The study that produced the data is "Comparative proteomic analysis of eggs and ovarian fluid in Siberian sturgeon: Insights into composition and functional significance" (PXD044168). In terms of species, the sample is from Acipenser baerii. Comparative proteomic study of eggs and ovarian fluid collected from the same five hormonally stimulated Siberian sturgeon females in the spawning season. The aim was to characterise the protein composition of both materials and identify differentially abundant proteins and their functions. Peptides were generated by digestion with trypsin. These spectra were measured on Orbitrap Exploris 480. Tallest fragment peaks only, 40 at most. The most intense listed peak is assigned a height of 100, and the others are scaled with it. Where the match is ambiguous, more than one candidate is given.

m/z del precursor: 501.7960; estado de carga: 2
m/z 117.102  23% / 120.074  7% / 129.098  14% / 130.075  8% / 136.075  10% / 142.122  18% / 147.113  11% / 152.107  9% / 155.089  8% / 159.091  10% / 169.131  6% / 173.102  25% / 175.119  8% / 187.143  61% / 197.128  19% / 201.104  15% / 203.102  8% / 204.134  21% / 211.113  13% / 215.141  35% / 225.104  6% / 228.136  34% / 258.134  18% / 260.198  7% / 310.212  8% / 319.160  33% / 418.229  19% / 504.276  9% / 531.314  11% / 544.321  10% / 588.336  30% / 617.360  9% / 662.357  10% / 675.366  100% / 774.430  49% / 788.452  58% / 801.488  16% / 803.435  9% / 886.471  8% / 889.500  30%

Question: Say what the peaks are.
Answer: y1 (147.113) | y2 (204.134) | y3 (319.160) | y4 (418.229) | y5 (531.314) | y6 (588.336) | y7 (675.366) | y8 (788.452) | y9 (889.500) | b2 (215.141) | b2-H2O (197.128) | b3-H2O (310.212) | a2 (187.143)

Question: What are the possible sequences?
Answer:
- LTLSGLVDGK 99%

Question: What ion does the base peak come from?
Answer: m/z 675.366 is y7: the last 7 residues (SGLVDGK), charge 1+.